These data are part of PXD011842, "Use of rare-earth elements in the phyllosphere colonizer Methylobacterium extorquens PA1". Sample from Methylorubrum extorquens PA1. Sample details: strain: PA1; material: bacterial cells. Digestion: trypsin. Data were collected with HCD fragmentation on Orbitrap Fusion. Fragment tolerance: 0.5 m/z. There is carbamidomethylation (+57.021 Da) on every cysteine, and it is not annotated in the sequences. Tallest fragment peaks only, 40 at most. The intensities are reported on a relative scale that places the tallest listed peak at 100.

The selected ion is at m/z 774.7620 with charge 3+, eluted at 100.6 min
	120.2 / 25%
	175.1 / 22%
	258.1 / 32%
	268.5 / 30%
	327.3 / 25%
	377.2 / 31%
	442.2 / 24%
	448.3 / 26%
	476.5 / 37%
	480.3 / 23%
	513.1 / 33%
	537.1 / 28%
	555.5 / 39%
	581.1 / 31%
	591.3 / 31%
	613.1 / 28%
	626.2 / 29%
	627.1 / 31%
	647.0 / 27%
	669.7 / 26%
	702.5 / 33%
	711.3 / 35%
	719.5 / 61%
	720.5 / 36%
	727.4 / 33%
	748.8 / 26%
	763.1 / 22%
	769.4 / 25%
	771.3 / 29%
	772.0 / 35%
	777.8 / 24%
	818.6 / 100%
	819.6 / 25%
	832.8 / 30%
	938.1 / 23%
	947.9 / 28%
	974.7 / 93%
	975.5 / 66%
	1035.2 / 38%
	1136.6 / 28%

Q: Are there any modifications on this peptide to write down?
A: No, there is none to report.

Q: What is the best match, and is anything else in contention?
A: GEALLAADGAPIGIVGVVQDVTTR
Confidence in the match: very strong, 99%
Alternative assignments: none

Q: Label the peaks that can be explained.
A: y1 175.1, b3 258.1, y3 377.2, y4 476.5, b6 555.5, y5 591.3, b7 626.2, y6 719.5, y6+i 720.5, y14²⁺ 727.4, y15²⁺ 763.1, y7 818.6, y7+i 819.6, y9 974.7, y9+i 975.5, b13 1136.6